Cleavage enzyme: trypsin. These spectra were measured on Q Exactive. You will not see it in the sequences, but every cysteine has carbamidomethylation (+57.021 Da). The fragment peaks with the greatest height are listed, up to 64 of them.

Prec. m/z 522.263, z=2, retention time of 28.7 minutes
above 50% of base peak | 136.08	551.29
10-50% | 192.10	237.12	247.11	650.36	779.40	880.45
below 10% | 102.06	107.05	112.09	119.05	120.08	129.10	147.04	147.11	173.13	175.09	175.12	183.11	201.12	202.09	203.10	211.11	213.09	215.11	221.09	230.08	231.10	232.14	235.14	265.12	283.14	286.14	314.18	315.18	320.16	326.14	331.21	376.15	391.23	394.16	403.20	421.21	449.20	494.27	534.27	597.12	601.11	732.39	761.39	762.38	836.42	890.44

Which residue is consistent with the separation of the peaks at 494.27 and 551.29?
The gap amounts to 57.02; the matching residue is glycine (G) at residue mass 57.02.

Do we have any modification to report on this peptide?
None.

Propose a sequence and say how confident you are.
YTEVGYVGR
Chance of being right: 0.99
Other candidates: none

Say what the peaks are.
136.08 immonium Y; 551.29 y5; 779.40 y7; 650.36 y6; 247.11 b2-H2O; 880.45 y8; 237.12 a2; 376.15 b3-H2O; 175.12 y1; 231.10 internal TE; 331.21 y3; 320.16 internal VGY; 221.09 internal GY; 265.12 b2; 203.10 internal TE-CO; 314.18 y3-NH3; 494.27 y4; 215.11 y2-NH3; 761.39 y7-H2O; 232.14 y2; 102.06 immonium E; 213.09 internal TE-H2O; 112.09 immonium R-NH3; 394.16 b3; 534.27 y5-NH3; 449.20 internal EVGY; 286.14 internal EVG; 762.38 y7-NH3

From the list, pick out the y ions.
y1, y2, y3, y4, y5, y6, y7 and y8.

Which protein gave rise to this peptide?
ATP-dependent protease ATPase subunit HslU (hslU, A0A0B7GV17, Treponema phagedenis), residues 104 to 112; number of other genes with the same peptide: 4.